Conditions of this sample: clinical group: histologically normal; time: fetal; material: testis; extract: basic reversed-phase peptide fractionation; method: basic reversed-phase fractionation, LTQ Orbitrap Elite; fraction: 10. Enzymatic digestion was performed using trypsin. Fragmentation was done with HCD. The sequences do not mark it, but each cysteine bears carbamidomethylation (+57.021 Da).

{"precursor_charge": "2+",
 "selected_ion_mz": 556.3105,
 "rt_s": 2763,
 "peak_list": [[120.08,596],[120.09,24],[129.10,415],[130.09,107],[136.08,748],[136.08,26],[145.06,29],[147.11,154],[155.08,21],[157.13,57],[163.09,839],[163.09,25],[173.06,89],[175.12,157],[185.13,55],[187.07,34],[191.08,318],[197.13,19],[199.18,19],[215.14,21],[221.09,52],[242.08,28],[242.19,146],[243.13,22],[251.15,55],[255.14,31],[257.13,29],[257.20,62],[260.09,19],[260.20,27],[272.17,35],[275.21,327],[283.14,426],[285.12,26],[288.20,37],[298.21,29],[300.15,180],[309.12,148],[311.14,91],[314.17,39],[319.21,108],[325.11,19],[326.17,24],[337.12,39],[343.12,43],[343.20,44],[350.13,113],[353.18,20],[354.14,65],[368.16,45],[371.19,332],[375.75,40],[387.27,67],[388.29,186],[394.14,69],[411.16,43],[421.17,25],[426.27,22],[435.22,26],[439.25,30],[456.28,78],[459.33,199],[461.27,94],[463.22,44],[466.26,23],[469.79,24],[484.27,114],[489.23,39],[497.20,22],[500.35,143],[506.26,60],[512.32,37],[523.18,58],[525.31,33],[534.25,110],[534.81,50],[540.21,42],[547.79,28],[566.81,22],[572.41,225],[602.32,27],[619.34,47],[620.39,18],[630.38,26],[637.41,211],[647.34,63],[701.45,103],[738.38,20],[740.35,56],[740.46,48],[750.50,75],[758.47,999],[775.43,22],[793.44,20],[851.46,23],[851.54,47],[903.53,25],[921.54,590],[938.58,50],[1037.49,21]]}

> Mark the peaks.
758.47 y_7; 163.09 a_1; 136.08 imm Y; 120.08 imm F; 921.54 y_8; 129.10 y_1-H2O; 371.19 int. GELA; 275.21 y_2; 191.08 b_1; 572.41 y_5; 459.33 y_4; 388.29 y_3; 300.15 int. GEL; 147.11 y_1; 242.19 int. LK; 350.13 int. YGE; 130.09 y_1-NH3; 701.45 y_6; 461.27 y_8²⁺; 354.14 b_2; 257.20 y_2-H2O; 157.13 int. LA-CO; 185.13 int. LA; 221.09 int. YG; 740.46 y_7-H2O; 463.22 int. YGEL; 411.16 b_3; 540.21 b_4; 314.17 int. ELA; 187.07 int. GE; 298.21 int. LAL; 547.79 p-NH3²⁺; 903.53 y_8-H2O; 243.13 int. EL; 215.14 int. EL-CO

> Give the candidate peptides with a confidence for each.
[Carbamyl]-FYGELALKK
Conf.: 0.99
Lower-ranked matches: none in contention

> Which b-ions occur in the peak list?
b1, b2, b3 and b4.

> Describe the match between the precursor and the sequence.
Compared with the calculated m/z (556.3109), the error amounts to -0.8 ppm.